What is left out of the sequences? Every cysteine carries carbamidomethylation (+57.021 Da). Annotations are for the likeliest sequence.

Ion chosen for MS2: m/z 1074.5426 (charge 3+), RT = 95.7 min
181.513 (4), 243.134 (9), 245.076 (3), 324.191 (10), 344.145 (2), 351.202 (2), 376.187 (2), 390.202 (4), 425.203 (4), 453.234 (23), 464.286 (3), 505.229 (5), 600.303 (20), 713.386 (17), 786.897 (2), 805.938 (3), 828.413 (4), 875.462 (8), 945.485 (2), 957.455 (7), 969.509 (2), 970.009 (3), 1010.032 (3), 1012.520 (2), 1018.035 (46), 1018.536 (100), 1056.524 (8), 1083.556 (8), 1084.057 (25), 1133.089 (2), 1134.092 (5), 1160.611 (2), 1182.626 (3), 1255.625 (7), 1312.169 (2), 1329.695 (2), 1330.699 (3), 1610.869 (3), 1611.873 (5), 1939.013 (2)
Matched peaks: 351.202: y3 +GFK; 464.286: y4 +I; 875.462: y8; 1012.520: y9 +H; 1182.626: y11 +GL; 1329.695: y12 +F; 1610.869: y15 +PLA; 805.938: y15++; 969.509: y18++ +PET; 1018.035: y19++ +P; 1083.556: y20++ +M; 1133.089: y21++ +V; 324.191: b3 +[Gln->pyro-Glu]-QVL; 453.234: b4 +E; 600.303: b5 +F; 713.386: b6 +I; 828.413: b7 +D; 957.455: b8 +E; 1056.524: b9 +V; 243.134: int(LE); 245.076: int(DE); 344.145: int(DEV); 376.187: int(FID); 390.202: int(LEF); 425.203: int(PPET); 505.229: int(EFID); 970.009: y18++ isotope; 1018.536: y19++ isotope; 1330.699: y12 isotope; 1611.873: y15 isotope
Interpretation: [Gln->pyro-Glu]-QVLEFIDEVMPPETPLAFGLHPNAEIGFK (almost certain, 99%)
Monoisotopic mass: 3220.6155 Da
Intensity explained: 85%
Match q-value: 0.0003

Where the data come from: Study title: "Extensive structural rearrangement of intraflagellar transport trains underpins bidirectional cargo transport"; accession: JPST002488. Sampled organism(s): Chlamydomonas reinhardtii. Sample conditions: strain: CC-4422 (dhc1b-3, mt+); genotype: dhc1b-3 temperature-sensitive dynein-2 heavy chain mutant; material: cilia; treatment: 34 °C for 10 hours, in situ DSSO cross-linking; medium: Tris-acetate-phosphate (TAP); extract: DSSO cross-linked peptides, size exclusion chromatography fraction; fraction: SEC B2. The digestion used trypsin. Instrument: Orbitrap Eclipse.